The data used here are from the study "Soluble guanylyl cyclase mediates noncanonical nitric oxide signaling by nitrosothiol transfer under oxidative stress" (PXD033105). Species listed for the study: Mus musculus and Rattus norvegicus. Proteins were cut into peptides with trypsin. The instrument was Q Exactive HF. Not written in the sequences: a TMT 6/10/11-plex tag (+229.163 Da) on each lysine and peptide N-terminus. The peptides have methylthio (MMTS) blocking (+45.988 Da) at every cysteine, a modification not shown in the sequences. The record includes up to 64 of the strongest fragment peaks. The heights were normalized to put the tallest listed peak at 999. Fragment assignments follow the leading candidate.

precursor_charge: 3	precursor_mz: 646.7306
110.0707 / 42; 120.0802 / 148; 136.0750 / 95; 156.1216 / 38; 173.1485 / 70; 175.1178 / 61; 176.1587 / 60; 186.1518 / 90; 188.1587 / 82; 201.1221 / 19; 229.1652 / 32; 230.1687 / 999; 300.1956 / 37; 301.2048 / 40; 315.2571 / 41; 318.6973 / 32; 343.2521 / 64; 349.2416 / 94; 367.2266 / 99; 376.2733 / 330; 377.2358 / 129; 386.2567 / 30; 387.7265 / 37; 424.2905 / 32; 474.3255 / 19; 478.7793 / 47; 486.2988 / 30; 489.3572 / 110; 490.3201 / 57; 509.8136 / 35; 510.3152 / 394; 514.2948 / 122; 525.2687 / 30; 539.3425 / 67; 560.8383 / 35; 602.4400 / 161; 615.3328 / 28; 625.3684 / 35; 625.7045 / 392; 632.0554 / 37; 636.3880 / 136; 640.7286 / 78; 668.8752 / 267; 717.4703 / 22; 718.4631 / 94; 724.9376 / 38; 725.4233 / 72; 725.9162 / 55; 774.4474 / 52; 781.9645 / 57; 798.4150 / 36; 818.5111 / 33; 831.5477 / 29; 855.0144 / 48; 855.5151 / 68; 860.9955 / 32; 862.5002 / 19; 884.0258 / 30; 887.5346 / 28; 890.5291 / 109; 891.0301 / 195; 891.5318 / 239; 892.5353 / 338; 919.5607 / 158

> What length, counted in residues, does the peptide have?
11 residues long.

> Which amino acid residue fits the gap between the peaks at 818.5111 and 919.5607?
Subtraction gives 101.0496, which matches the residue mass of threonine (T) (101.0477).

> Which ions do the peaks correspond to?
y1 376.27 | y2 489.36 | y3 602.44 | y4 717.47 | y5 818.51 | y6 919.56 | y9^2 724.94 | b1 377.24 | b2 490.32 | b3^2 424.29 | b5^2 510.32 | b6^2 560.84 | b8^2 668.88 | b9^2 725.42 | b10^2 781.96 | a1 349.24 | precursor-18^3 640.73 | imm F 120.08 | intact tag 230.17

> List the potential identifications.
FLKGDTTDLLK
ID confidence: near certain, 99%